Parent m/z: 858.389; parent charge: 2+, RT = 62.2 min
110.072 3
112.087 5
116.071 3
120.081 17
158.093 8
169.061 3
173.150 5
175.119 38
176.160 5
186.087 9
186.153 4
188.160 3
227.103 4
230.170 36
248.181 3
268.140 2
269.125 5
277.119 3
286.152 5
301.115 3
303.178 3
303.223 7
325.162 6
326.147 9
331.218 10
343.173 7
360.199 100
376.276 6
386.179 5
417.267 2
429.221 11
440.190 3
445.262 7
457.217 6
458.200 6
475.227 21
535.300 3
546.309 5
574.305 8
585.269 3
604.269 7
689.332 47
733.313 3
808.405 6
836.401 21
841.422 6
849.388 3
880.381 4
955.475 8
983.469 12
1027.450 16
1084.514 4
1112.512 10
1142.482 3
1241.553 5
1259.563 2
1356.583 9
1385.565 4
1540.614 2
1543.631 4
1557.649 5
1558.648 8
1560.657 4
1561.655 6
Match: (tmt)-TNEDFFEEDGQR, probability 99%
Modifications: a TMT 6/10/11-plex tag on the N-terminus
Elemental formula: C70[13C]4H107N18[15N]O28
Calculated mass: 1714.7637 Da
Peak assignments: y1 = 175.12, y2 = 303.18, y3 = 360.20, y4 = 475.23, y5 = 604.27, y6 = 733.31, y7 = 880.38, y8 = 1027.45, y9 = 1142.48, y11 = 1385.57, b1 = 331.22, b2 = 445.26, b3 = 574.31, b4 = 689.33, b5 = 836.40, b6 = 983.47, b7 = 1112.51, b8 = 1241.55, b9 = 1356.58, y1-NH3 = 158.09, y2-NH3 = 286.15, y3-NH3 = 343.17, y4-H2O = 457.22, y4-NH3 = 458.20, a1 = 303.22, a2 = 417.27, a3 = 546.31, a5 = 808.41, a6 = 955.48, a7 = 1084.51, parent-H2O 2+ = 849.39, int GQ = 186.09, int FE = 277.12, int DGQ = 301.12, imm. R-NH3 = 112.09, imm. F = 120.08, tag ion = 230.17

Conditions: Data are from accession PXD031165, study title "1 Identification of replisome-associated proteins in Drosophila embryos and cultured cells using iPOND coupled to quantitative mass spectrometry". In terms of species, the sample is from Drosophila melanogaster. Recorded for this sample: extract: iPOND streptavidin pull-down of EdU-labelled nascent chromatin; multiplexed conditions: EdU pulse and thymidine chase replicates. Enzymatic digestion was performed using trypsin. Fragmented by HCD.